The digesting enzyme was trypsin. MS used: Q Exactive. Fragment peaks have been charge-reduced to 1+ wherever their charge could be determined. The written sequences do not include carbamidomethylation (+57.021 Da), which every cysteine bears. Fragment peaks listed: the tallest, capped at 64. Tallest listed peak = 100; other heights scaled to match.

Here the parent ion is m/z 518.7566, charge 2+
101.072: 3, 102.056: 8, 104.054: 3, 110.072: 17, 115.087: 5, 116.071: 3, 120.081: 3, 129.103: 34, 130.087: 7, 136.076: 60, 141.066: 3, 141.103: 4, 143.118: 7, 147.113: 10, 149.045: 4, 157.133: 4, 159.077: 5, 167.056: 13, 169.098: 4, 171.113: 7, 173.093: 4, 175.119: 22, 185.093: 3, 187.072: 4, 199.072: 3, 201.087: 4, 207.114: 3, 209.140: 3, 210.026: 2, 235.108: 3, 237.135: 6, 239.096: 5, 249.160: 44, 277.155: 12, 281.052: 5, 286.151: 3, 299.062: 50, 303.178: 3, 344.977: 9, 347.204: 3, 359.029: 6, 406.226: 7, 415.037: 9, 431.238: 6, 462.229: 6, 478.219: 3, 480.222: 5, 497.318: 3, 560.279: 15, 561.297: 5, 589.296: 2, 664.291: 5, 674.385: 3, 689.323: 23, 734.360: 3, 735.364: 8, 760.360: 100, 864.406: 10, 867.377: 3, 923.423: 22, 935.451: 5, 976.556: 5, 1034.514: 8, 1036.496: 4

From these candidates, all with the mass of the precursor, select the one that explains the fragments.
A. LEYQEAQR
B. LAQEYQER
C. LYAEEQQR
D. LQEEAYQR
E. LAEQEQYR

LYAEEQQR, listed as C.

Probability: 99%
Ion assignments:
y(1)	175.119
y(2)	303.178
y(3)	431.238
y(4)	560.279
y(5)	689.323
y(6)	760.360
y(7)	923.423
b(2)	277.155
y(2)-NH3	286.151
a(2)	249.160
int(AE-CO)	173.093
int(AE)	201.087
int(YA-CO)	207.114
int(YA)	235.108
immonium Q	101.072
immonium E	102.056
immonium Y	136.076